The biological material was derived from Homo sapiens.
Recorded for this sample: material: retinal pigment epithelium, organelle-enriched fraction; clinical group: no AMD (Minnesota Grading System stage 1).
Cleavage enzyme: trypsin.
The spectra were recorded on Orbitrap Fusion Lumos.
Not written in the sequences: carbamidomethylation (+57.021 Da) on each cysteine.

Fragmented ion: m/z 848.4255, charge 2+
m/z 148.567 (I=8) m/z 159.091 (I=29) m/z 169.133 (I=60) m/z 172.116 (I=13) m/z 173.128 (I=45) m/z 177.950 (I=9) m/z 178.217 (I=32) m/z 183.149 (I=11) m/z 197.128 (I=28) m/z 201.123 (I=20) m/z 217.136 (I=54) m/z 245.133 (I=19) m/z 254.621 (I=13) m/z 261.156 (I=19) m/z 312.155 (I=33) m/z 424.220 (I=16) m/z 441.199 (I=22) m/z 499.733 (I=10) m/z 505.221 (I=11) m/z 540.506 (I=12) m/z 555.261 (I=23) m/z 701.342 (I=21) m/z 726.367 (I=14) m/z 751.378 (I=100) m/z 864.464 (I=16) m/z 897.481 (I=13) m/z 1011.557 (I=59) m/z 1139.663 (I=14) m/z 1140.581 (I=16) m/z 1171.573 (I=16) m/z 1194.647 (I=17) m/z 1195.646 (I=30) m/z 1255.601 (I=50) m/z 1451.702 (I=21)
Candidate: MLPVDEFLPVMYNK
Match confidence: 99%
PTMs: none; Formula: C79H122N16O21S2; Theoretical neutral mass: 1694.8412 Da; Intensity explained: 44%; Bond coverage: 8 of 13; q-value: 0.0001; Protein match: Procollagen galactosyltransferase 2 (COLGALT2, Q8IYK4); Residues: 519-532; Protein's organism: Homo sapiens; Neutral mass: 1694.836 Da; Order not fixed by the main ion series: M1-L2, P3-V4, E6-F7, P9-V10, N13-K14
Ion assignments: 261.156 [y(2)], 424.220 [y(3)], 555.261 [y(4)], 751.378 [y(6)], 864.464 [y(7)], 1140.581 [y(9)], 1255.601 [y(10)], 726.367 [y(12)++], 245.133 [b(2)], 217.136 [a(2)], 312.155 [internal PVD], 441.199 [internal PVDE]